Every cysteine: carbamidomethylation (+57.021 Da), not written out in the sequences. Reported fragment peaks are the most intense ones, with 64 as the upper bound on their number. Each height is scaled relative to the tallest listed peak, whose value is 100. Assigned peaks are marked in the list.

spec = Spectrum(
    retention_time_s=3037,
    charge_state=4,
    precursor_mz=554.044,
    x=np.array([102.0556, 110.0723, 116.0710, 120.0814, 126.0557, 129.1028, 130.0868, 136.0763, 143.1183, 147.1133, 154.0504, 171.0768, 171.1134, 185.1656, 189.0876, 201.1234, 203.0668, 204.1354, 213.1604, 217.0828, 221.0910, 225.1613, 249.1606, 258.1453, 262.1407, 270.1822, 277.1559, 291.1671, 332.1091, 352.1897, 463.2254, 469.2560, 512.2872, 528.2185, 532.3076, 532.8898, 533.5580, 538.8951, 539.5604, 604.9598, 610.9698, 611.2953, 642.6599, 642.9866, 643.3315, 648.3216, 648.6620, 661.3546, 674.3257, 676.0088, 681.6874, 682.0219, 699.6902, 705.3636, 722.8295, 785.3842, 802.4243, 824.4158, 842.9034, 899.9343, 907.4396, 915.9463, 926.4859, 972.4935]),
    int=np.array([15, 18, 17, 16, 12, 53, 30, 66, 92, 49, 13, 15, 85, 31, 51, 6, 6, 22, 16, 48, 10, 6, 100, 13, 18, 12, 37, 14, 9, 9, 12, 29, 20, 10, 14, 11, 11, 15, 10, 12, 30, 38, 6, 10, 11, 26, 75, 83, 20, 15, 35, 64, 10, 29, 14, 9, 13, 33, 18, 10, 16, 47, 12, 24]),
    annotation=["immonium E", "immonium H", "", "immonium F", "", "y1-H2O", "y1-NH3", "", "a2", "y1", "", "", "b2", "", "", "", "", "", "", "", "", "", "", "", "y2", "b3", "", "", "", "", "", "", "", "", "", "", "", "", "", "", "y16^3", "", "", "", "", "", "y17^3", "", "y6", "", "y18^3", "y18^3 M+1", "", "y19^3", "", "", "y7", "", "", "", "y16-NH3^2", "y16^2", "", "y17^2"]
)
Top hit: VAVLSQNRTENAQKAGHFDK 90%
Mods: none
Calculated monoisotopic mass: 2212.1349 Da
Cleavages seen: 8 of 19
From protein: Acetyl-CoA acetyltransferase, cytosolic (ACAT2, Q9BWD1)
Stretches of unproven order: S5-Q13, A15-F18

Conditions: The sample comes from Homo sapiens. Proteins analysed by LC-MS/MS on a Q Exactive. Peptides were generated by digestion with trypsin. These are HCD spectra.